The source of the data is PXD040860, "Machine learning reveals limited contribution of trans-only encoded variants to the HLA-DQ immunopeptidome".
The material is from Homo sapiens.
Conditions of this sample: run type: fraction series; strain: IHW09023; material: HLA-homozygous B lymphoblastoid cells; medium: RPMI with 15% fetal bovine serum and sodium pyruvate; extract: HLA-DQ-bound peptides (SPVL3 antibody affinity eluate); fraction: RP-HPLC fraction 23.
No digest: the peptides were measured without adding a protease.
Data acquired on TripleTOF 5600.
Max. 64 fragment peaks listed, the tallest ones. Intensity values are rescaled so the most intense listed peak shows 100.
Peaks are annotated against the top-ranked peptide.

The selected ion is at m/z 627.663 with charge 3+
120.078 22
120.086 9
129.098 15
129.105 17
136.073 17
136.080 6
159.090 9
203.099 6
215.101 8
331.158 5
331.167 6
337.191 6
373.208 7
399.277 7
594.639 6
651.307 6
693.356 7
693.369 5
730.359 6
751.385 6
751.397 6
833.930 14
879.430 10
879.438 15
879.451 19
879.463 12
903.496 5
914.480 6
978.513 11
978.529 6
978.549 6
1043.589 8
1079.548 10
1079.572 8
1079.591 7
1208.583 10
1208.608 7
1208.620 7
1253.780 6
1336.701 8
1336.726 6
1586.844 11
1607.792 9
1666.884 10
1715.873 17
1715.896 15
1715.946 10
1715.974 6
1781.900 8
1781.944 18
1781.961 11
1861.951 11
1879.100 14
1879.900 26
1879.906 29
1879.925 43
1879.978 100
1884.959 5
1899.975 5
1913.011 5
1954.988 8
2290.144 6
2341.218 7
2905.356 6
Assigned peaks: [(120.078, "imm F"), (1715.873, "b14"), (879.438, "y6"), (833.930, "y13^2+"), (1586.844, "b13"), (978.513, "y7"), (1208.583, "y9"), (1079.548, "y8"), (1666.884, "y13"), (159.090, "imm W"), (1781.900, "y14"), (1336.701, "y10"), (215.101, "b2"), (693.356, "y5"), (337.191, "b6^2+"), (594.639, "y14^3+"), (903.496, "b8")]
Best match: VDMAKKETVWRLEEF
ID confidence: almost certain
Modifications: none
Bond coverage: 10 of 14
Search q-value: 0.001
Neutral mass: 1879.967 Da
Stretches of unproven order: M3-K5, R11-E13